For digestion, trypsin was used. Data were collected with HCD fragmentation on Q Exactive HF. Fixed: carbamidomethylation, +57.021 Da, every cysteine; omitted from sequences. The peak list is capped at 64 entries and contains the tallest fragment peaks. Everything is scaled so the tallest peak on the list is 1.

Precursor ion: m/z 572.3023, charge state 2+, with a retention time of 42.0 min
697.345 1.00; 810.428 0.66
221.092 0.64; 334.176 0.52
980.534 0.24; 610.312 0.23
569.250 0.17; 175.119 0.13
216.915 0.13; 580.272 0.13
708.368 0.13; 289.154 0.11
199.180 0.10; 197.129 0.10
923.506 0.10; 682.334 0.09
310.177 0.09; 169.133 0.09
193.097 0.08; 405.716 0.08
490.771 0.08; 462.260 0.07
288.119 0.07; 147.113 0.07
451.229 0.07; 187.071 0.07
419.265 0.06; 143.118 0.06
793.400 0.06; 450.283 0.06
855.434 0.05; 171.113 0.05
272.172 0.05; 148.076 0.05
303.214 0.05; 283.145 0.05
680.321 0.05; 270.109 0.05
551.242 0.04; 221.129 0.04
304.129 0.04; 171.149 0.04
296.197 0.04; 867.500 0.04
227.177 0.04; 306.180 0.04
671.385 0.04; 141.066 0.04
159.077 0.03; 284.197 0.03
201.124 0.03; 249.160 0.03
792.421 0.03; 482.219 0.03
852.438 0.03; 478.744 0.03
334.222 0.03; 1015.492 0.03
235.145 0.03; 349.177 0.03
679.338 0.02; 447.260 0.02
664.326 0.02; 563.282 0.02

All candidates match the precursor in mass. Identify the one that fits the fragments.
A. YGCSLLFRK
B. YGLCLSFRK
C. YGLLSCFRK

C
How many b and y ions does each candidate match? 8 for A, 11 for B and 15 for C.

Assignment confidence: 0.99
Matched peaks: 143.118 int GL-CO, 147.113 y1, 171.113 int GL, 193.097 a2, 199.180 int LL-CO, 201.124 int LS, 221.092 b2, 227.177 int LL, 284.197 int GLL, 303.214 y2, 306.180 a3, 334.176 b3, 349.177 y5^2, 405.716 y6^2, 419.265 a4, 447.260 b4, 450.283 y3, 462.260 y7^2, 490.771 y8^2, 551.242 int SCFR, 610.312 y4, 679.338 y5-H2O, 680.321 y5-NH3, 697.345 y5, 792.421 y6-H2O, 793.400 y6-NH3, 810.428 y6, 923.506 y7, 980.534 y8